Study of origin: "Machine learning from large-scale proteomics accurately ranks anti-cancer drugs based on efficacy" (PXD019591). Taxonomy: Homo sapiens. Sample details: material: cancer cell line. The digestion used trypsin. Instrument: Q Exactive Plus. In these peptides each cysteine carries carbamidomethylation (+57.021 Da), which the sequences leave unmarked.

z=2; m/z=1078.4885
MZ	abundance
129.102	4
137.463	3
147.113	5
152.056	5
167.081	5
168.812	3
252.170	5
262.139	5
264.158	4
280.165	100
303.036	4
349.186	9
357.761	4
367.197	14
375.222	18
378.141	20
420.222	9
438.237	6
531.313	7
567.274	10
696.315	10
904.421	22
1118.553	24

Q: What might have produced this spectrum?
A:
1. S(ph)PLSAEELMTIEDEGVLDK, high, 98%

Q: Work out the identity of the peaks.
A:
b3-H3PO4	280.165
y10	1118.553
y8	904.421
b3	378.141
y3	375.222
b4-H3PO4	367.197
b7-H3PO4	696.315
b6-H3PO4	567.274
y5	531.313
b5-H3PO4	438.237
y1	147.113
y2	262.139
b2-H3PO4	167.081
y1-H2O	129.102

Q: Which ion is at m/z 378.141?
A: The peak at m/z 378.141 is b3: the first 3 residues (SPL), charge 1+.

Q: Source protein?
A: Smoothelin (SMTN, P53814), residues 576 to 594.